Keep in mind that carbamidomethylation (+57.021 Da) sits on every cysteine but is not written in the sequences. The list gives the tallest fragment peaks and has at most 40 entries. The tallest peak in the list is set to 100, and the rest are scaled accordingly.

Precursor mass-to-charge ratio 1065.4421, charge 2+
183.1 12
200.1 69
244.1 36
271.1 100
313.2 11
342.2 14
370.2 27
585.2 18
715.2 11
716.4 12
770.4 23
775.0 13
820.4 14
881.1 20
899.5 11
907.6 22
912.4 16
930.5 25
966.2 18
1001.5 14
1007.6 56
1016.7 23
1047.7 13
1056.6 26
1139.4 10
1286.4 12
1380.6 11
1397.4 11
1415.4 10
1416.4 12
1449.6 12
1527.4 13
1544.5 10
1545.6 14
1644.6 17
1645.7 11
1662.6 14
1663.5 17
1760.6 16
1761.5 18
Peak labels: {"244.1": "y2 +PK", "585.2": "y5 +SSS(ph)", "770.4": "y7 +GK", "899.5": "y8 +E", "1286.4": "y11 +EEE", "1415.4": "y12 +E", "1544.5": "y13 +E", "1760.6": "y15 +SE", "881.1": "y15^2", "966.2": "y17^2 +AV", "200.1": "b2 +AQ", "271.1": "b3 +A", "370.2": "b4 +V", "715.2": "b7 +SEE", "1545.6": "b14", "313.2": "y3-H3PO4", "930.5": "y9-H3PO4", "1139.4": "y10-H2O", "1662.6": "y15-H3PO4", "183.1": "b2-NH3", "342.2": "a4", "1016.7": "precursor-H3PO4^2", "1056.6": "precursor-H2O^2", "1663.5": "y15-H3PO4 M+1", "1761.5": "y15 M+1"}
Assignment: AQAVSEEEEEEEGKSSS(ph)PK, probability 0.85 / AQAVSEEEEEEEGKSS(ph)SPK, probability 0.05 / AQAVSEEEEEEEGKS(ph)SSPK, probability 0.05
Modified residues: phosphorylation on S17
Error: +0.5 ppm
Explained intensity: 70%
Cleavages seen: 10 of 18
Protein: ATP-dependent RNA helicase DDX24 (DDX24, Q9GZR7)
Location: 78-96
Taxon: Homo sapiens
Measured neutral mass: 2128.870 Da
Residues the ladder does not order: A1-Q2, S5-E6, G13-K14, S15-S17, P18-K19

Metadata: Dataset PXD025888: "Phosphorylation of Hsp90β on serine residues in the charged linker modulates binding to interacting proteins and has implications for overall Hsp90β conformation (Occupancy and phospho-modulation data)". Sample: Homo sapiens. Measured on Orbitrap Fusion. Fragment masses are of low resolution, good to about 0.5 m/z.